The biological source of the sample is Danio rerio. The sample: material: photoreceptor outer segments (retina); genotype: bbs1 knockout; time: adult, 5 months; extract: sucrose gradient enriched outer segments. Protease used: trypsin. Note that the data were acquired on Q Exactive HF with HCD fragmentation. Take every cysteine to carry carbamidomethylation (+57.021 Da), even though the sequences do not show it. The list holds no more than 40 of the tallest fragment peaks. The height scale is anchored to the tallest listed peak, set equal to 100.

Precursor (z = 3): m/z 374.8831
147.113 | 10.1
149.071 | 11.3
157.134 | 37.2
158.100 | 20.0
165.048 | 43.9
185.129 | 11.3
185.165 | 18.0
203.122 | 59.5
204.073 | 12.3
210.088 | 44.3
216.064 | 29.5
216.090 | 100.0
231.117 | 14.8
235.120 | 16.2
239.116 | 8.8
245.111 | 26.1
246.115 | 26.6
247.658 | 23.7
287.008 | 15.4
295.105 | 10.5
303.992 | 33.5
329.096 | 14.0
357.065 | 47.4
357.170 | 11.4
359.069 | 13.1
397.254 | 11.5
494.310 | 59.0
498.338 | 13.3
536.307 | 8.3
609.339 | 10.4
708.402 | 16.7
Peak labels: 147.11 is y1; 203.12 is a2; 231.12 is b2; 247.66 is y4^2; 397.25 is y3; 494.31 is y4; 609.34 is y5; 708.40 is y6
Peptide call: MVAIVDPHIK - 99%
Modified residues: none; Formula: C51H87N13O13S; Theoretical neutral mass: 1121.6267 Da; Precursor error: +0.7 ppm; Bond coverage: 6 of 9; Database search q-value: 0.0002; Protein: Neutral alpha-glucosidase AB (ganabb, F1Q6Z9); Location: 456-465; Protein's organism: Danio rerio; Residues the ladder does not order: M1-V2, A3-I4, H8-I9